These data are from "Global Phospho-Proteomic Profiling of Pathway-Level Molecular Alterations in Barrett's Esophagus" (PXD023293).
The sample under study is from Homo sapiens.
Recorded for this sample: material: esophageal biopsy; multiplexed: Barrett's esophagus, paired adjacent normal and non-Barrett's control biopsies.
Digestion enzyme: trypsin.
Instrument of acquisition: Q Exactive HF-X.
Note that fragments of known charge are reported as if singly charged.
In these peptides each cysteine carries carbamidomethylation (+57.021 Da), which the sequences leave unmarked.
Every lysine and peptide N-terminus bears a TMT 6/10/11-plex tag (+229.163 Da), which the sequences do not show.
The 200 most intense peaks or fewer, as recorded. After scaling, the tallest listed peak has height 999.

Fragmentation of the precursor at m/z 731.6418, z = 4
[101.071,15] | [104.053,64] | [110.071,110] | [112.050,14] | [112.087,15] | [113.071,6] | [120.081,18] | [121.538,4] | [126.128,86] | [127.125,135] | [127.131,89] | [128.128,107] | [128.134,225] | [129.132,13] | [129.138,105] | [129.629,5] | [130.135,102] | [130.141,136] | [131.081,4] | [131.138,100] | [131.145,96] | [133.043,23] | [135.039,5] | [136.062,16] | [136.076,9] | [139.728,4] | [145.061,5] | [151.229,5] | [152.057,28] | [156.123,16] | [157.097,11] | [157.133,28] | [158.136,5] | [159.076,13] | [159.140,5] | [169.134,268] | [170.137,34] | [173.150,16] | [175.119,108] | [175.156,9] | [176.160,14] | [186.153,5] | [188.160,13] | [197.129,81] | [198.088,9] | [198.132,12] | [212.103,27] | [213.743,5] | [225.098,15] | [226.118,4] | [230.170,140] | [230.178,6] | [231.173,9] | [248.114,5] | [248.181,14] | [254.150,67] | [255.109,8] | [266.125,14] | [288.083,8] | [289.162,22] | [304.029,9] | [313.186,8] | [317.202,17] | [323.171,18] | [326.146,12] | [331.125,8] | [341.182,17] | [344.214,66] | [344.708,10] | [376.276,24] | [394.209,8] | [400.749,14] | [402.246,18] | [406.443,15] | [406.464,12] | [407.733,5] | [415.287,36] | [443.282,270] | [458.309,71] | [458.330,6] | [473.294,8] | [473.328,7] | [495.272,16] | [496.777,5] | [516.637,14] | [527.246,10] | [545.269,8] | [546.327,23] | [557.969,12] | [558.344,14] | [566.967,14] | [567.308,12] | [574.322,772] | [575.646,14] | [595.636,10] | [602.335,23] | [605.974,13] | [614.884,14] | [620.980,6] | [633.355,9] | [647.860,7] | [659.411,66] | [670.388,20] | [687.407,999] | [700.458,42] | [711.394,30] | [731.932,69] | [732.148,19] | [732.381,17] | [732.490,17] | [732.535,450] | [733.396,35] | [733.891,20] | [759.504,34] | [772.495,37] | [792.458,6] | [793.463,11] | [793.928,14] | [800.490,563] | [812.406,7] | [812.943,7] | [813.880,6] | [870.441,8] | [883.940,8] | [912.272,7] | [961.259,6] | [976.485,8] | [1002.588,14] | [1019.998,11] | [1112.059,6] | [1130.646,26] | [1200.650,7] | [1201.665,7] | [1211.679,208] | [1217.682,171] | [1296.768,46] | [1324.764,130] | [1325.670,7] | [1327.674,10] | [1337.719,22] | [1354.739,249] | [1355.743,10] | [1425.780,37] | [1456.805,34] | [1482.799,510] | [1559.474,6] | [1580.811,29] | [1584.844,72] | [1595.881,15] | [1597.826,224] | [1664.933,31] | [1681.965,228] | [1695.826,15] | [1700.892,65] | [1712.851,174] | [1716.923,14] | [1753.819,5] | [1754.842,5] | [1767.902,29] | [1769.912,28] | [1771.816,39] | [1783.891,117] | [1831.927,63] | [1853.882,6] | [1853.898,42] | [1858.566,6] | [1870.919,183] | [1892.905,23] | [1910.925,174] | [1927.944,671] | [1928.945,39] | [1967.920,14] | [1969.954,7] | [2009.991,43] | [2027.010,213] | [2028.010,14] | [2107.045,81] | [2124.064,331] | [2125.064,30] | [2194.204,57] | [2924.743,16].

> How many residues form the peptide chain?
Peptide length = 23 residues.

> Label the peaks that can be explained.
y1 (175.12), y2 (289.16), y3 (402.25), y4 (759.50), y6 (1002.59), y7 (1130.65), y8 (1217.68), y9 (1354.74), y10 (1425.78), y11 (1482.80), y12 (1597.83), y13 (1712.85), y14 (1783.89), y15 (1870.92), y16 (1927.94), y17 (2027.01), y18 (2124.06), b1 (344.21), b2 (443.28), b3 (574.32), b4 (687.41), b5 (800.49), y8-NH3 (1200.65), y9-NH3 (1337.72), y11-NH3++ (733.40), y12-NH3 (1580.81), y13-NH3 (1695.83), y14-NH3++ (883.94), y15-NH3 (1853.90), y16-NH3 (1910.93), y17-NH3 (2009.99), y18-NH3 (2107.05), a2 (415.29), a3 (546.33), a4 (659.41), a5 (772.50), int. SA-CO (131.08), int. GS (145.06), int. VG (157.10), int. SA (159.08), int. PV-CO (169.13), int. PV (197.13), int. HS (225.10), int. PVG (254.15), int. GAH (266.13), int. DDG (288.08), int. GSAD (331.13), int. PVGS (341.18), int. PVGSAD (527.25), Imm-Q (101.07), Imm-M (104.05), Imm-H (110.07), Imm-R-NH3 (112.09), tag ion (230.17), tag reporter (126.13), tag reporter (127.13), tag reporter (127.13), tag reporter (128.13), tag reporter (128.13), tag reporter (129.13), tag reporter (129.14), tag reporter (130.14), tag reporter (130.14), tag reporter (131.14), tag reporter (131.15), int. PV-CO isotope (170.14), int. PV isotope (198.13), tag ion isotope (231.17), y11-NH3++ isotope (733.89), y9 isotope (1355.74), y16 isotope (1928.95), y17 isotope (2028.01), y18 isotope (2125.06)

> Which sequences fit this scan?
NVMLLPVGSADDGAHSQNEKLNR
Confidence in the match: 99%
Not ruled out: none close

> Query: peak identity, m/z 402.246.
m/z 402.246 is identified as y3, representing the last 3 residues (LNR), charge 1+.